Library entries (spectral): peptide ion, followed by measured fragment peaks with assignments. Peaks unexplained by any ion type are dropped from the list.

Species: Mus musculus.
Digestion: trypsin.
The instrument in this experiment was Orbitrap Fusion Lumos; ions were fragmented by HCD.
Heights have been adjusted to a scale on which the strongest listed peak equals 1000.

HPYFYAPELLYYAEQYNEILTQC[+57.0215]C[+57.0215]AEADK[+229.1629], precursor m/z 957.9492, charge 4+
120.081 ... 119 imm. F
136.076 ... 728 imm. Y
201.087 ... 98 int. AE
227.103 ... 146 int. PE
230.113 ... 96 int. TQ
230.170 ... 440 intact tag
235.119 ... 215 b2
244.092 ... 125 int. NE
321.069 ... 108 int. C[+57.0215]C[+57.0215]
340.187 ... 128 int. PEL
376.276 ... 1000 y1
380.172 ... 279 b3-H2O
407.157 ... 176 int. YNE
491.303 ... 457 y2
550.763 ... 99 b9-H2O^2
559.770 ... 172 b9^2
562.340 ... 745 y3
691.383 ... 662 y4
697.843 ... 175 b11^2
761.340 ... 287 b6-H2O
762.420 ... 425 y5
779.352 ... 371 b6
922.450 ... 436 y6
987.436 ... 270 b8-H2O
1005.447 ... 766 b8
1082.483 ... 490 y7
1090.537 ... 107 a9
1100.517 ... 218 b9-H2O
1118.530 ... 842 b9
1203.628 ... 104 a10
1210.538 ... 214 y8
1213.604 ... 149 b10-H2O
1231.614 ... 618 b10
1311.589 ... 281 y9
1376.669 ... 112 b11-H2O
1394.678 ... 251 b11
1424.669 ... 273 y10
1628.774 ... 88 b13
Probability correct: 99%

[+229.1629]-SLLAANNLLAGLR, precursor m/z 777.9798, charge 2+
158.092 ... 85 y1-NH3
175.119 ... 365 y1
229.093 ... 77 int. NN
230.170 ... 832 intact tag
271.177 ... 66 y2-NH3
289.207 ... 225 a1
317.202 ... 672 b1
328.198 ... 97 y3-NH3
345.224 ... 99 y3
399.235 ... 95 y4-NH3
402.291 ... 307 a2
412.276 ... 68 b2-H2O
416.262 ... 117 y4
430.286 ... 662 b2
515.375 ... 130 a3
529.346 ... 104 y5
543.370 ... 675 b3
614.407 ... 684 b4
642.430 ... 90 y6
685.444 ... 412 b5
739.446 ... 88 y7-NH3
756.472 ... 121 y7
768.974 ... 165 prec-H2O^2
769.466 ... 197 prec-NH3^2
799.487 ... 457 b6
853.488 ... 90 y8-NH3
870.515 ... 202 y8
885.534 ... 99 a7
913.530 ... 765 b7
941.552 ... 488 y9
998.619 ... 103 a8
1012.589 ... 1000 y10
1026.613 ... 406 b8
1125.673 ... 801 y11
1139.696 ... 171 b9
1210.735 ... 91 b10
1238.757 ... 495 y12
1267.757 ... 67 b11
Probability correct: 99%